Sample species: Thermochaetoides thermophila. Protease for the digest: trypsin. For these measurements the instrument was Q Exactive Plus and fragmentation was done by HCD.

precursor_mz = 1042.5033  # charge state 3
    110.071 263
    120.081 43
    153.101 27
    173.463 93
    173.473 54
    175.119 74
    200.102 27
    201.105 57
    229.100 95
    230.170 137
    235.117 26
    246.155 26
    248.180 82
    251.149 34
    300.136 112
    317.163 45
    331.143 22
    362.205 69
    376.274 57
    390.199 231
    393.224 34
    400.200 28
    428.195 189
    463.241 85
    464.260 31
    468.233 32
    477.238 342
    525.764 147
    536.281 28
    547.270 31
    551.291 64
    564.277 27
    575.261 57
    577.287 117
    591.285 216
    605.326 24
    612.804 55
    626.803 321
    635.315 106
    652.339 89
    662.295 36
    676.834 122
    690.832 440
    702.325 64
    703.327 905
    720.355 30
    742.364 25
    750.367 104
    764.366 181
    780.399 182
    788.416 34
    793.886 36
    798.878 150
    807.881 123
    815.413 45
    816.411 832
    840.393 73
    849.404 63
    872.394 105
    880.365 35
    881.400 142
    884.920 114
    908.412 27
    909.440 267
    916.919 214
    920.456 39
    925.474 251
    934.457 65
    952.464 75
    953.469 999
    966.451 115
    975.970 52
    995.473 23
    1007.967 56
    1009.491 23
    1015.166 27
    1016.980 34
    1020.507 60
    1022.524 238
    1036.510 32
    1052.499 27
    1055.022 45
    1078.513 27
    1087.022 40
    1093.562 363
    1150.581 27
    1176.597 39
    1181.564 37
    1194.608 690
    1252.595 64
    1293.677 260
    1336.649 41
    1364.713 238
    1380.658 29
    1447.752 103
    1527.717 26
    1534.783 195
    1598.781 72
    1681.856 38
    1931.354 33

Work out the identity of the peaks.
y(1)+ 175.119, y(2)+ 246.155, y(3)+ 393.224, y(4)+ 464.260, y(5)+ 551.291, y(6)+ 652.339, y(7)+ 780.399, y(8)+ 909.440, y(9)+ 1022.524, y(10)+ 1093.562, y(11)+ 1194.608, y(12)+ 1293.677, y(13)+ 1364.713, y(15)+ 1598.781, y(20)++ 1087.022, b(1)+ 390.199, b(4)+ 703.327, b(5)+ 816.411, b(6)+ 953.469, b(6)++ 477.238, b(7)++ 525.764, b(8)+ 1181.564, b(8)++ 591.285, b(9)+ 1252.595, b(9)++ 626.803, b(10)+ 1380.658, b(10)++ 690.832, b(11)+ 1527.717, b(11)++ 764.366, b(12)++ 807.881, b(13)++ 881.400, b(14)++ 916.919, b(15)++ 966.451, b(16)++ 1016.980, b(17)++ 1052.499, y(6)-NH3+ 635.315, y(11)-H2O+ 1176.597, y(14)-CH4SO+ 1447.752, y(15)-CH4SO+ 1534.783, y(16)-CH4SO+ 1681.856, y(20)-CH4SO++ 1055.022, y(20)-NH3++ 1078.513, b(6)-H2O++ 468.233, b(12)-H2O++ 798.878, b(13)-H2O++ 872.394, b(14)-NH3++ 908.412, b(16)-H2O++ 1007.967, a(1)+ 362.205, a(5)+ 788.416, a(6)+ 925.474, p-H2O+++ 1036.510, internal AQ 200.102, internal PM-CO 201.105, internal PM 229.100, internal HP 235.117, internal LH 251.149, internal PMA 300.136, internal MAQ 331.143, internal PMAQ 428.195, internal PTDLH 564.277, internal PMAQF 575.261, internal PMAQFS 662.295, imm. H 110.071, imm. F 120.081, whole tag 230.170

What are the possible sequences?
(tmt)-C(cam)PTDLHPMAQFSM(ox)AVTALEQTSAFAR (99%)

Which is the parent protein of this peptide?
Citrate synthase (CTHT_0008530, G0S029, Chaetomium thermophilum), residues 167 to 192.

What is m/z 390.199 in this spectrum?
Peak at m/z 390.199, assigned b(1)+: the first residue (C), charge 1+.

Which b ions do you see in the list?
b1, b4, b5, b6, b7, b8, b9, b10, b11, b12, b13, b14, b15, b16 and b17.

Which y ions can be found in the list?
y1, y2, y3, y4, y5, y6, y7, y8, y9, y10, y11, y12, y13, y15 and y20.